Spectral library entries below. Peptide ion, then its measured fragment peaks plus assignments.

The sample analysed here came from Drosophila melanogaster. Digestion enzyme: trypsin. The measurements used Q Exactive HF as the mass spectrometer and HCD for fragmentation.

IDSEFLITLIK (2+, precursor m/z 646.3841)
-----
187.144,100;
952.493,46;
215.139,42;
120.081,40 immonium F;
780.408,40;
129.102,40 y1-H2O;
1023.530,39;
229.118,37 b2;
201.123,34 a2;
851.445,32;
175.119,25;
419.243,24;
136.076,23;
270.181,22;
474.329,22 y4;
147.113,22 y1;
183.113,18;
633.341,18;
260.197,17 y2;
847.567,16 y7;
1063.644,15 y9;
130.086,15 y1-NH3;
217.082,14;
587.412,14 y5;
157.097,12;
1005.541,12;
1178.657,12 y10;
534.269,12;
110.071,12;
101.071,12;
700.503,11 y6;
1076.613,11;
1012.602,11;
157.133,10;
185.129,10;
102.055,10 immonium E;
261.160,8;
457.280,8;
364.149,8 SEF internal;
1136.613,8;
673.360,8;
310.212,8 LIT-H2O internal;
477.238,7 SEFL internal;
676.408,7;
173.092,7;
479.174,7 DSEF internal;
189.087,7;
1006.524,7;
199.181,7;
503.263,7;
328.223,6 LIT internal;
286.176,6;
592.260,6 b5;
341.218,6;
563.320,6;
316.150,6 b3;
298.140,6 b3-H2O;
173.129,6;
373.282,6 y3;
416.289,6;
227.175,6;
197.129,5;
612.407,5;
840.512,5
-----
Conf.: confident, 99%

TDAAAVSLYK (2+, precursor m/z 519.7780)
-----
217.082,100 b2;
189.087,47 a2;
171.076,43;
310.176,38 y2;
288.119,33 b3;
510.293,31 y4;
680.398,30 y6;
136.076,27 immonium Y;
147.113,27 y1;
822.474,26 y8;
129.066,24;
129.102,23 y1-H2O;
751.436,23 y7;
272.172,17;
130.086,14 y1-NH3;
609.361,14 y5;
101.071,14;
145.097,12;
120.081,12;
159.077,11 DA-CO internal;
143.082,11 AA internal;
270.108,11 b3-H2O;
175.119,11;
143.118,11 AV-CO internal;
423.261,11 y3;
258.145,10 AVS internal;
325.187,10;
311.174,10;
185.165,10;
187.071,10 DA internal;
396.223,10;
313.151,9;
214.119,9 AAA internal;
115.087,9 AA-CO internal;
173.056,9;
282.180,8;
110.072,8;
240.134,7 AVS-H2O internal;
201.124,7 SL internal;
171.112,7 AV internal;
213.160,6;
258.108,6 DAA internal;
242.113,6;
511.306,6;
353.218,6;
937.493,6 y9;
359.156,6 b4;
329.182,6 AAVS internal;
373.208,5;
145.061,5;
242.150,5 AAV internal;
329.145,5 DAAA internal;
283.140,5;
292.165,5 y2-H2O;
199.072,5 b2-H2O;
226.155,5;
127.050,5;
313.187,4 AAAV internal;
169.097,4;
400.220,4;
246.157,4;
341.144,4 b4-H2O;
634.307,4;
244.166,4
-----
Conf.: confident, 99%

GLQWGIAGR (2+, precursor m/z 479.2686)
-----
659.362,100 y6;
129.102,96;
143.118,96 a2;
473.283,91 y5;
101.071,84 immonium Q;
120.081,80;
171.076,63;
219.080,61;
634.357,54;
110.072,53;
175.119,51 y1;
136.076,43;
171.113,42 b2;
590.290,38;
303.177,36 y3;
317.682,36;
147.113,35;
130.086,34;
385.209,33;
351.203,25;
770.397,23 y7-NH3;
537.303,22;
787.422,20 y7;
418.242,18;
102.055,16;
104.053,16;
299.171,16 b3;
158.092,16 y1-NH3;
159.091,15 immonium W;
416.263,15 y4;
232.140,14 y2;
157.134,14;
689.357,13;
115.087,12;
286.151,12 y3-NH3;
130.065,12;
204.134,12;
187.144,11;
288.202,10;
702.383,10;
185.165,10;
173.129,10;
440.232,10;
270.122,9;
403.236,9;
585.352,9;
266.148,9;
201.124,9;
200.140,9;
153.066,8;
221.128,8;
450.271,8;
244.108,8;
113.071,8;
157.097,8;
284.161,7;
112.087,7 immonium R-NH3;
215.139,7;
604.328,7;
619.388,7;
185.129,7;
116.071,7;
678.413,7;
239.114,7
-----
Conf.: confident, 99%

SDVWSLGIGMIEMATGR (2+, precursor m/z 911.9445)
-----
1135.557,100 y11;
965.451,100 y9;
159.091,74 immonium W;
1335.671,45 y13;
1248.646,27 y12;
1078.537,25 y10;
120.080,20;
302.134,19 b3;
136.075,16;
110.071,16;
664.303,15 y6;
908.420,15 y8;
129.102,15;
535.264,14 y5;
175.119,14 y1;
385.171,12;
777.387,12 y7;
333.188,12 y3;
488.213,12 b4;
201.123,11 SL internal;
1250.623,10;
232.139,10 y2;
404.223,9 y4;
575.241,9 b5;
203.066,8 b2;
274.116,5 WS internal;
130.065,5;
541.259,5;
670.317,5 b6-H2O;
557.233,5 b5-H2O;
286.155,5 VW internal;
171.076,5;
1132.562,5;
547.248,5 a5;
101.071,4;
748.338,4;
745.343,4 b7;
470.200,4 b4-H2O;
158.091,4 y1-NH3;
1522.759,4;
999.476,4;
173.128,4 SL-CO internal;
903.428,4 prec-NH3²⁺;
371.154,3;
104.053,3 immonium M;
484.237,3;
256.107,3 WS-H2O internal;
127.086,3;
808.721,3;
215.138,3;
369.190,3;
228.133,3 GIG internal;
317.841,3;
185.093,3;
119.692,3;
236.406,3;
128.802,3;
126.054,3;
187.108,3
-----
Conf.: confident, 99%

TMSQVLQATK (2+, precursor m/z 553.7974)
-----
157.097,100;
205.101,77 a2;
129.102,44 y1-H2O;
120.081,42;
874.500,36 y8;
101.071,33 immonium Q;
216.098,30;
560.341,22 y5;
147.113,21 y1;
233.095,21 b2;
315.167,21 SQV internal;
659.410,20 y6;
175.119,19;
110.072,18;
343.209,17;
319.198,17 y3;
130.086,13 y1-NH3;
447.257,13 y4;
136.076,13;
104.053,12 immonium M;
248.161,12 y2;
173.128,9;
127.050,9;
225.099,8;
430.231,8 y4-NH3;
600.376,8;
705.315,7;
545.312,7;
242.150,7;
201.124,7;
429.247,7 y4-H2O;
105.066,7;
770.445,6 y7-NH3;
159.092,6;
544.816,6;
715.371,6;
713.459,6;
183.113,6;
338.183,6;
341.219,6 QVL internal;
186.123,6;
158.103,6;
234.124,6;
113.071,6;
185.056,6;
173.056,6;
428.252,5 SQVL internal;
200.139,5;
301.115,5;
258.145,5;
181.061,5;
943.540,5;
244.166,5;
240.134,5;
102.055,5;
787.472,5 y7;
164.107,5;
519.254,5;
159.112,4;
623.358,4;
185.092,4;
303.177,4;
476.282,4;
857.474,4 y8-NH3
-----
Conf.: confident, 99%